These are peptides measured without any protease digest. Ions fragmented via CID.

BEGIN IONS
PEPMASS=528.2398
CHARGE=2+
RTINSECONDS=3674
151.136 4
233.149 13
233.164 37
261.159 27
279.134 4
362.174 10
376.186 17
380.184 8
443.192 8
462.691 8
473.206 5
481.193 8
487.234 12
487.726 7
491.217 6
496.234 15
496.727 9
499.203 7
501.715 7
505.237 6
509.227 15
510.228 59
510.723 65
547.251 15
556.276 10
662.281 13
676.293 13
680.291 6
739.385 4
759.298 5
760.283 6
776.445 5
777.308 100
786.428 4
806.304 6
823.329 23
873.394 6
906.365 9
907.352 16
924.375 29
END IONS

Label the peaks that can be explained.
233.15 is y2 +TL, 380.18 is y3 +M(ox), 509.23 is y4 +E, 680.29 is y6 +GN, 261.16 is b2 +FL, 376.19 is b3 +D, 547.25 is b5 +GN, 676.29 is b6 +E, 823.33 is b7 +M(ox), 924.38 is b8 +T, 362.17 is y3-H2O, 491.22 is y4-H2O, 662.28 is y6-H2O, 777.31 is y7-H2O, 806.30 is b7-NH3, 906.37 is b8-H2O, 907.35 is b8-NH3, 233.16 is a2

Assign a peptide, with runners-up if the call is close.
FLDGNEM(ox)TL (99%)

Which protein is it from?
Chloride intracellular channel protein 4 (CLIC4, Q9Y696), residues 178 to 186.

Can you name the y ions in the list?
y2, y3, y4 and y6.

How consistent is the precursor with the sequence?
The calculated m/z equals 528.2393; accordingly, the error equals +0.9 ppm.

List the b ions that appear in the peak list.
b2, b3, b5, b6, b7 and b8.